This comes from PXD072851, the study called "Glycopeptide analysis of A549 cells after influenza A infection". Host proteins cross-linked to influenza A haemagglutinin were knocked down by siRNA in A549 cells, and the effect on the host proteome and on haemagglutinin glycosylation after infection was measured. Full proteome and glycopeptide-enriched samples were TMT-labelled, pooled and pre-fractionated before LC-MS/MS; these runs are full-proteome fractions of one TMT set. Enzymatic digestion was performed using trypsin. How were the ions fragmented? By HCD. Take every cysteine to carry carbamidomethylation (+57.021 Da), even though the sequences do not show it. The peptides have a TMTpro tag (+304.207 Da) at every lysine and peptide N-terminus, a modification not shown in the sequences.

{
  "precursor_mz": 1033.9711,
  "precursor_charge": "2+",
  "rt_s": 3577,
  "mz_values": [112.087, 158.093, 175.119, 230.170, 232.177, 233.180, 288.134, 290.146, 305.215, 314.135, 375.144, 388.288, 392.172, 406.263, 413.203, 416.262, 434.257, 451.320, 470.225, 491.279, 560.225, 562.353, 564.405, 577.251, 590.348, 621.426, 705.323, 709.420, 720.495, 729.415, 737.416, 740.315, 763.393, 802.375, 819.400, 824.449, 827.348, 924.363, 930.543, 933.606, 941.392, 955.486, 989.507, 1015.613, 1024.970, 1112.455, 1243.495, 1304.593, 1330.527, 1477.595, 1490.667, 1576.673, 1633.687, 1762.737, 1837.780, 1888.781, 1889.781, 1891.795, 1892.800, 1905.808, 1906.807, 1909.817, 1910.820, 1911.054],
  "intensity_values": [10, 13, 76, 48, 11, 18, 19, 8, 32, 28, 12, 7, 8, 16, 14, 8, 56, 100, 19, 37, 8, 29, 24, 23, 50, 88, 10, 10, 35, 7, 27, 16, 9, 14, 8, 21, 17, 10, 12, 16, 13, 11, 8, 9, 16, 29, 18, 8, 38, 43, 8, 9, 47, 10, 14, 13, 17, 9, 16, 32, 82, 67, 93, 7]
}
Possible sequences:
1) EGVFSMGNNSYGQCGR, 0.99
Monoisotopic mass: 2065.9270 Da | Error: +0.3 ppm | Explained intensity: 44% | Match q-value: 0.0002 | Protein match: RCC1-like G exchanging factor-like protein (RCC1L, Q96I51) | Measured neutral mass: 2065.928 Da
Peak identities:
112.09: imm. R-NH3
158.09: y(1)-NH3
175.12: y(1)
305.22: intact tag
375.14: y(3)-NH3
392.17: y(3)
406.26: a(1)
434.26: b(1)
491.28: b(2)
560.23: y(5)-NH3
562.35: a(3)
577.25: y(5)
590.35: b(3)
709.42: a(4)
737.42: b(4)
740.32: y(6)
824.45: b(5)
827.35: y(7)
924.36: y(8)-NH3
941.39: y(8)
955.49: b(6)
1024.97: precursor-H2O++
1112.46: y(10)
1243.50: y(11)
1330.53: y(12)
1477.60: y(13)
1576.67: y(14)
1633.69: y(15)